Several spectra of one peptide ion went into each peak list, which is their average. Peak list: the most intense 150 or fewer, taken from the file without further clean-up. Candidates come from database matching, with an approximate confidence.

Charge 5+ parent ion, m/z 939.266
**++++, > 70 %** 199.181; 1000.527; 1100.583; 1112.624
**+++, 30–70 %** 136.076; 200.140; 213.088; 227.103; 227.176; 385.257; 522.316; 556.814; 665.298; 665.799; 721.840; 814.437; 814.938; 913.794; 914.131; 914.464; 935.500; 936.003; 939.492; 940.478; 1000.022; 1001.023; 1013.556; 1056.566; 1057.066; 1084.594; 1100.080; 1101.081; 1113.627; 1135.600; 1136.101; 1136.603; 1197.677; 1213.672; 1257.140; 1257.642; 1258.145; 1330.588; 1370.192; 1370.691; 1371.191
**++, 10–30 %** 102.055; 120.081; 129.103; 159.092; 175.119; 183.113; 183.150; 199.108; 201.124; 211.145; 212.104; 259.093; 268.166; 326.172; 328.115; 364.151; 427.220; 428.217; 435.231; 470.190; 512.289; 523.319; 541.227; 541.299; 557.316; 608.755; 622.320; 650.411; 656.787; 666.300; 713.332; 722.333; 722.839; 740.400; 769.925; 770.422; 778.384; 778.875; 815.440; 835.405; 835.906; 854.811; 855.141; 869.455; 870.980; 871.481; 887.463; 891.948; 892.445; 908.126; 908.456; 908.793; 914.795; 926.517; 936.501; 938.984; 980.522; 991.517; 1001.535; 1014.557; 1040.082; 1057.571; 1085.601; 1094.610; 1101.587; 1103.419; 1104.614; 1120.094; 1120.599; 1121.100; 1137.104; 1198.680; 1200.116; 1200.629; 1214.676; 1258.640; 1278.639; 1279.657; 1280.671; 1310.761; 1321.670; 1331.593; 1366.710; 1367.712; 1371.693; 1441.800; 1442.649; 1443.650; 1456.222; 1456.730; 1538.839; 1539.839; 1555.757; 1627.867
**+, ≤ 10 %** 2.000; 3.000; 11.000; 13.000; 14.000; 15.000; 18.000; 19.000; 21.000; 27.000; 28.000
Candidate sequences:
1) IIENAGNRC[+57.0215]DGEIINIGNPENEASIEELGEMLLASFEKHPLR (99%)
Calculated mass: 4691.2960 Da | Taxon: Escherichia coli | Order not fixed by the main ion series: E3-A5, G6-E12, G17-N18, G29-E30, F36-E37, P40-L41
Annotated peaks: 102.055 [imm. E], 120.081 [imm. F], 175.119 [y(1)], 183.113 [int. SI-H2O], 183.150 [int. PL-CO], 199.108 [int. PE-CO], 199.181 [a(2)], 201.124 [int. SI], 211.145 [int. PL], 212.104 [int. NP], 227.103 [int. PE], 227.176 [b(2)], 259.093 [int. EE], 364.151 [int. SFE], 385.257 [y(3)], 428.217 [int. IENA], 470.190 [int. PENE], 522.316 [y(4)], 523.319 [y(4) iso1], 541.227 [int. PENEA], 541.299 [b(5)], 650.411 [y(5)], 656.787 [b(12)-NH3²⁺], 665.298 [b(12)²⁺], 665.799 [b(12)²⁺ iso1], 666.300 [b(12)²⁺ iso2], 713.332 [b(13)-NH3²⁺], 721.840 [b(13)²⁺], 722.333 [b(13)²⁺ iso1], 722.839 [b(13)²⁺ iso2], 778.384 [b(14)²⁺], 778.875 [b(14)²⁺ iso1], 814.437 [y(14)²⁺], 814.938 [y(14)²⁺ iso1], 815.440 [y(14)²⁺ iso2], 835.405 [b(15)²⁺], 835.906 [b(15)²⁺ iso1], 870.980 [y(15)²⁺], 871.481 [y(15)²⁺ iso1], 891.948 [b(16)²⁺], 892.445 [b(16)²⁺ iso1], 913.794 [y(24)³⁺], 914.131 [y(24)³⁺ iso1], 914.464 [y(24)³⁺ iso2], 914.795 [y(24)³⁺ iso3], 926.517 [y(7)], 935.500 [y(16)²⁺], 936.003 [y(16)²⁺ iso1], 936.501 [y(16)²⁺ iso2], 991.517 [y(17)-NH3²⁺], 1000.022 [y(17)²⁺], 1000.527 [y(17)²⁺ iso1], 1001.023 [y(17)²⁺ iso2], 1001.535 [y(17)²⁺ iso3], 1013.556 [y(8)], 1014.557 [y(8) iso1], 1056.566 [y(18)²⁺], 1057.066 [y(18)²⁺ iso1], 1057.571 [y(18)²⁺ iso2], 1084.594 [y(9)], 1085.601 [y(9) iso1], 1100.080 [y(19)²⁺], 1100.583 [y(19)²⁺ iso1], 1101.081 [y(19)²⁺ iso2], 1101.587 [y(19)²⁺ iso3], 1135.600 [y(20)²⁺], 1136.101 [y(20)²⁺ iso1], 1136.603 [y(20)²⁺ iso2], 1137.104 [y(20)²⁺ iso3], 1197.677 [y(10)], 1198.680 [y(10) iso1], 1200.116 [y(21)²⁺], 1200.629 [y(21)²⁺ iso1], 1257.140 [y(22)²⁺], 1257.642 [y(22)²⁺ iso1], 1258.145 [y(22)²⁺ iso2], 1258.640 [y(22)²⁺ iso3], 1310.761 [y(11)], 1321.670 [y(23)²⁺], 1370.192 [y(24)²⁺], 1370.691 [y(24)²⁺ iso1], 1371.191 [y(24)²⁺ iso2], 1371.693 [y(24)²⁺ iso3], 1441.800 [y(12)], 1555.757 [b(14)], 1627.867 [y(14)]

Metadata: Organism(s): Escherichia coli. Precursors were fragmented using HCD.